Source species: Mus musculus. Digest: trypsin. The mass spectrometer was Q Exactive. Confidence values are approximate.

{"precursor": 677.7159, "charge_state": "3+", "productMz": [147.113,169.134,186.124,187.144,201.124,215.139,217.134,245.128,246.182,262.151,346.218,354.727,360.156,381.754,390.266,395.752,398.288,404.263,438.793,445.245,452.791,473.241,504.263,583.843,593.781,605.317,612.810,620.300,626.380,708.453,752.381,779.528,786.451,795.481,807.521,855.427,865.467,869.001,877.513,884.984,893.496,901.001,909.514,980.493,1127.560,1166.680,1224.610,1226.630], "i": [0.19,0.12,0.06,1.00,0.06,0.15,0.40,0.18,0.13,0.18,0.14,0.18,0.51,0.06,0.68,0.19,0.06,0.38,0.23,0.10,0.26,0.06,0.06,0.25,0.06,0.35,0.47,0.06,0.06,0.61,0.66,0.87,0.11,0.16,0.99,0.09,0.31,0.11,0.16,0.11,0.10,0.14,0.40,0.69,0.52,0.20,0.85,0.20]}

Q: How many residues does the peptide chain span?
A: 17 residues long.

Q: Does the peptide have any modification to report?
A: None to report.

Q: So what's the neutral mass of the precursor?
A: 2030.126 Da, found by subtracting 1.00728 from the m/z and multiplying the difference by 3.

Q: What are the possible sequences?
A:
1) LKRPVNVPFDIFTEEVK (99%)

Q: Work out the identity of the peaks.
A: y(1) = 147.113, int. PF-CO = 217.134, int. PF = 245.128, y(2) = 246.182, b(6)-NH3++ = 346.218, b(6)++ = 354.727, int. PFD = 360.156, b(7)-NH3++ = 395.752, b(3) = 398.288, b(7)++ = 404.263, b(8)++ = 452.791, int. PFDI = 473.241, y(4) = 504.263, b(10)++ = 583.843, y(5) = 605.317, y(10)++ = 612.810, b(6) = 708.453, y(6) = 752.381, a(7) = 779.528, b(7) = 807.521, y(7) = 865.467, b(15)-NH3++ = 884.984, b(15)++ = 893.496, y(8) = 980.493, y(9) = 1127.560, b(10) = 1166.680, y(10) = 1224.610

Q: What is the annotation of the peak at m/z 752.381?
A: m/z 752.381 = y(6); the last 6 residues (FTEEVK), charge 1+.

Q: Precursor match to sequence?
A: +2.9 ppm, based on a calculated m/z of 677.7140.

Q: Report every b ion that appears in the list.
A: b3, b6, b7, b8, b10 and b15.

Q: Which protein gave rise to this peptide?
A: Potassium voltage-gated channel subfamily A member 4 (Kcna4, Q61423), residues 242 to 258.